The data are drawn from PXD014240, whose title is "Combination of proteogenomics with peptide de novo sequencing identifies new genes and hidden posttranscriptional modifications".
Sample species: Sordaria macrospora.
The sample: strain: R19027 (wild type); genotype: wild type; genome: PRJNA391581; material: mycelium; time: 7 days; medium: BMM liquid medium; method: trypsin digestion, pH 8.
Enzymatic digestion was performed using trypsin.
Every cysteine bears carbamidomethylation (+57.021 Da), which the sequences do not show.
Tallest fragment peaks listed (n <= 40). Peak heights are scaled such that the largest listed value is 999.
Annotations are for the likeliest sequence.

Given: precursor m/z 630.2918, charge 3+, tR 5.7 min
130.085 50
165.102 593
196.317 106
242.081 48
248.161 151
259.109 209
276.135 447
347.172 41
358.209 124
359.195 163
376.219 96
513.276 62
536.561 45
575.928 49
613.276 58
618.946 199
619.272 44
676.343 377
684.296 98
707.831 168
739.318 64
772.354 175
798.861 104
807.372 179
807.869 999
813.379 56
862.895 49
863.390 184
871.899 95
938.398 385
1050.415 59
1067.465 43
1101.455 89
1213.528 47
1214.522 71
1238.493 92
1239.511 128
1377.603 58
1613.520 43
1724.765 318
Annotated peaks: y2 at 248.161 | y3 at 376.219 | y4 at 513.276 | y5 at 676.343 | y13^2 at 807.372 | b2 at 276.135 | b3 at 347.172 | b5 at 613.276 | b10 at 1213.528 | y1-NH3 at 130.085 | y3-H2O at 358.209 | y3-NH3 at 359.195 | y13-NH3^2 at 798.861 | y14-NH3^2 at 862.895 | b2-NH3 at 259.109
Possible sequences: {"FQAEHDRDVDYHQTK": 0.99}
Modifications: none; Elemental formula: C81H117N25O28; Error: +1.9 ppm; Share of listed intensity explained: 34%; Cleavages seen: 7 of 14; Source protein: Uncharacterized protein (SMACR_00479, A0A8S8ZZG3); Location: 272-286; Taxon: Sordaria macrospora; Observed mass: 1887.854 Da